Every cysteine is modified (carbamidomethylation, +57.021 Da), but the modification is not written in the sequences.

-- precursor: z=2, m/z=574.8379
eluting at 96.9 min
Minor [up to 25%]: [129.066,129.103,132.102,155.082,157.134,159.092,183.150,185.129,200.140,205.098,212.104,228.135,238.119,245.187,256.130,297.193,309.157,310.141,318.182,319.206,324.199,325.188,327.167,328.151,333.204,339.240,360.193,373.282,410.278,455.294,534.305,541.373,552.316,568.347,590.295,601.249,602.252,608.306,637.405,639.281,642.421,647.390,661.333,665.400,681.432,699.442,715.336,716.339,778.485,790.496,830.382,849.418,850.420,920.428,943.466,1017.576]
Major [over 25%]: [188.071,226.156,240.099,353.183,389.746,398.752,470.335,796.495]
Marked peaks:
| m/z | ion |
|---|---|
| 132.102 | y1 |
| 245.187 | y2 |
| 373.282 | y3 |
| 470.335 | y4 |
| 541.373 | y5 |
| 642.421 | y6 |
| 699.442 | y7 |
| 796.495 | y8 |
| 398.752 | y8++ |
| 455.294 | y9++ |
| 240.099 | b2 |
| 353.183 | b3 |
| 608.306 | b6 |
| 1017.576 | b10 |
| 681.432 | y7-H2O |
| 778.485 | y8-H2O |
| 389.746 | y8-H2O++ |
| 590.295 | b6-H2O |
| 661.333 | b7-H2O |
| 212.104 | a2 |
| 325.188 | a3 |
| 155.082 | PG internal |
| 226.156 | PK internal |
| 238.119 | PGT-H2O internal |
| 256.130 | PGT internal |
| 297.193 | APK internal |
| 327.167 | PGTA internal |
| 339.240 | PKL internal |
| 410.278 | APKL internal |
| 552.316 | PGTAPK internal |
ID: [-17.0265]-QQLPGTAPKLL
Chance of being right: 0.99
Alternatives: none
Modifications: cyclisation to pyroglutamate on the N-terminus
Formula: C53H89N13O15
Theoretical neutral mass: 1147.6601 Da
Precursor error: +1.0 ppm
Share of listed intensity explained: 70%
Backbone bonds with an ion: 9 of 10

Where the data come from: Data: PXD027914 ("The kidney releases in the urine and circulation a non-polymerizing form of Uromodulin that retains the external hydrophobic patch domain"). Sample species: Homo sapiens. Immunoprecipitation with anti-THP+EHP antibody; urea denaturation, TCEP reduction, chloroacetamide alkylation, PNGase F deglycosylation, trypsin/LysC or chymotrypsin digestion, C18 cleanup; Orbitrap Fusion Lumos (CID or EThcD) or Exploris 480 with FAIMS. Experimental condition: method: Orbitrap Fusion Lumos, chymotrypsin digest, EThcD. Proteolytic enzyme: chymotrypsin. Fragment ions were generated by HCD.